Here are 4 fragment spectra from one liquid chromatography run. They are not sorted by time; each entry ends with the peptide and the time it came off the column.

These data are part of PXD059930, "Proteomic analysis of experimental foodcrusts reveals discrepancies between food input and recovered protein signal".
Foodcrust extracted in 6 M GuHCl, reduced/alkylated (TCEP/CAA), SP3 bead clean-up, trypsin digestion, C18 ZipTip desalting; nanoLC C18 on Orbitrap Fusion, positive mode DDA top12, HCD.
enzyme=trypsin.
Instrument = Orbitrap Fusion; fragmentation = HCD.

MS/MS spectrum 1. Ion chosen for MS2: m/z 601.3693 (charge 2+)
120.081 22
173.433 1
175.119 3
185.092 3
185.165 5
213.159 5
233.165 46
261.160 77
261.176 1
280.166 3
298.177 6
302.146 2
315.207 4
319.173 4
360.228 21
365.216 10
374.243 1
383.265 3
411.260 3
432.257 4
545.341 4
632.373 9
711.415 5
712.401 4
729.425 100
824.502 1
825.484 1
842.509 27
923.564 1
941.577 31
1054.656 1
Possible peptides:
1. FLVLPSLISGR - confident
Fragment assignments:
mz,ion
175.119,y1
319.173,y3
432.257,y4
545.341,y5
632.373,y6
729.425,y7
365.216,y7²⁺
842.509,y8
941.577,y9
1054.656,y10
261.160,b2
360.228,b3
302.146,y3-NH3
711.415,y7-H2O
712.401,y7-NH3
824.502,y8-H2O
825.484,y8-NH3
923.564,y9-H2O
233.165,a2
185.092,int(PS)
185.165,int(LV-CO)
213.159,int(LV)
280.166,int(LPS-H2O)
298.177,int(LPS)
411.260,int(LPSL)
120.081,imm(F)
Retention time: 46.3 min

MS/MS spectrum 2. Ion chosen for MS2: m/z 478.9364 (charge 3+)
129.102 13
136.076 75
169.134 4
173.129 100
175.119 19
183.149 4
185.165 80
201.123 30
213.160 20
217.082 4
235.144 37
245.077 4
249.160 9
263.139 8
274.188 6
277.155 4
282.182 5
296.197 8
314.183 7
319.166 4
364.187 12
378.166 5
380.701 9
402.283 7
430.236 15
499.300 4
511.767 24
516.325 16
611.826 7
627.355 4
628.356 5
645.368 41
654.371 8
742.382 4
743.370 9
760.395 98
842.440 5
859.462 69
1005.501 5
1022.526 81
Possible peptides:
1. VLSIYVDENKVR - confident
Fragment assignments:
mz,ion
175.119,y1
274.188,y2
402.283,y3
516.325,y4
645.368,y5
760.395,y6
380.701,y6²⁺
859.462,y7
430.236,y7²⁺
1022.526,y8
511.767,y8²⁺
611.826,y10²⁺
213.160,b2
499.300,y4-NH3
627.355,y5-H2O
314.183,y5-H2O²⁺
742.382,y6-H2O
743.370,y6-NH3
842.440,y7-NH3
1005.501,y8-NH3
282.182,b3-H2O
185.165,a2
173.129,int(LS-CO)
201.123,int(LS)
217.082,int(DE-CO)
235.144,int(YV-CO)
245.077,int(DE)
249.160,int(IY-CO)
263.139,int(YV)
277.155,int(IY)
364.187,int(SIY)
378.166,int(YVD)
136.076,imm(Y)
Retention time: 32.5 min

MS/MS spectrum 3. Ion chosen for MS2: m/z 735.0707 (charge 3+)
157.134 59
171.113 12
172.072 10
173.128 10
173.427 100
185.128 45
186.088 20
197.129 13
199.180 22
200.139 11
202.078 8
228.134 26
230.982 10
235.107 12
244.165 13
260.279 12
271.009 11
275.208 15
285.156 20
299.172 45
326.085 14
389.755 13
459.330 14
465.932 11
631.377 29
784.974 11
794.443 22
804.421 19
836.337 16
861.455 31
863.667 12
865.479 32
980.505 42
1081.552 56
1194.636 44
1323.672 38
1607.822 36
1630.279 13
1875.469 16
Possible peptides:
1. ALLNAIGNLELTDAYGDALKK - confident
Fragment assignments:
mz,ion
275.208,y2
459.330,y4
631.377,y6
794.443,y7
865.479,y8
980.505,y9
1081.552,y10
1194.636,y11
1323.672,y12
1607.822,y15
804.421,y15²⁺
185.128,b2
157.134,a2
171.113,int(IG)
172.072,int(GN)
186.088,int(NA)
200.139,int(LN-CO)
228.134,int(LN)
235.107,int(AY)
285.156,int(IGN)
299.172,int(LNA)
Retention time: 43.8 min

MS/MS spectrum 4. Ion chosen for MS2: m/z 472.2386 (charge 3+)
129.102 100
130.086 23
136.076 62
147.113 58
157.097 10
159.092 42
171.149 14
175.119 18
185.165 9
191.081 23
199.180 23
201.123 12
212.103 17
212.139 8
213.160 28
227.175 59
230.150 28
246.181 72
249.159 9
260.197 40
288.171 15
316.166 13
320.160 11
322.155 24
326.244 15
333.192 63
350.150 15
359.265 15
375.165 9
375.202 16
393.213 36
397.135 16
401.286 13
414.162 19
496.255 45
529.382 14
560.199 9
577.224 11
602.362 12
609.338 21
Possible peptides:
1. TKYPNSDIYWK - confident
Fragment assignments:
mz,ion
147.113,y1
333.192,y2
496.255,y3
609.338,y4
230.150,b2
393.213,b3
129.102,y1-H2O
130.086,y1-NH3
316.166,y2-NH3
212.139,b2-H2O
375.202,b3-H2O
375.165,int(YPN)
414.162,int(PNSD)
136.076,imm(Y)
159.092,imm(W)
Retention time: 31.5 min